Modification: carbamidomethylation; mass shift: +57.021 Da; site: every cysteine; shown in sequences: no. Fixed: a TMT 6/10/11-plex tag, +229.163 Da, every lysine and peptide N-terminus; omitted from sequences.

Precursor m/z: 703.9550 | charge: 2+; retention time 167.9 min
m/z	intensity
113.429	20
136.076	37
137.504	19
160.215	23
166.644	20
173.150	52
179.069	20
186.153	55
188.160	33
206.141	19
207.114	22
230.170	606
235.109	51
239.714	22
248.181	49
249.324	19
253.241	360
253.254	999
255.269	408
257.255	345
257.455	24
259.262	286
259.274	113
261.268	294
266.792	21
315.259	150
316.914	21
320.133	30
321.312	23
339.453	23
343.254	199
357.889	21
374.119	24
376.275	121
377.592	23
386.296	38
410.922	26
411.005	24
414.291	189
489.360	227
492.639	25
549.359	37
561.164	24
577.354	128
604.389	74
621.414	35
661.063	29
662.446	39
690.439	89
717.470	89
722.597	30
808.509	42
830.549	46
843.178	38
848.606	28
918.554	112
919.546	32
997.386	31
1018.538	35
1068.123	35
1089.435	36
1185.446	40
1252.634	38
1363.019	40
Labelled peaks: 376.275 y(1) +K, 489.360 y(2) +L, 604.389 y(3) +D, 717.470 y(4) +L, 830.549 y(5) +L, 343.254 b(1) +I, 414.291 b(2) +A, 577.354 b(3) +Y, 690.439 b(4) +L, 918.554 b(6) +LD, 315.259 a(1), 386.296 a(2), 549.359 a(3), 662.446 a(4), 136.076 imm(Y), 230.170 intact tag
Proposed peptide: IAYLLDLK
Confidence in the match: 99%
Error: +0.3 ppm
Explained intensity: 35%
Bond coverage: 7 of 7
Organism: Mytilus galloprovincialis
Observed mass: 1405.895 Da
Residues whose order the peaks leave open: none

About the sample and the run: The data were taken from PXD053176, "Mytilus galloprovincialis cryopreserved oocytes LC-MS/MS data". Organism: Mytilus galloprovincialis. Conditions of this sample: material: oocytes; multiplexed conditions: seawater control, DMSO 1.5 M, ethylene glycol 1.5 M, each cryoprotectant with flash freezing or monitored slow freezing; fraction: 7. Enzymatic digestion was performed using trypsin. Which instrument? LTQ Orbitrap Elite.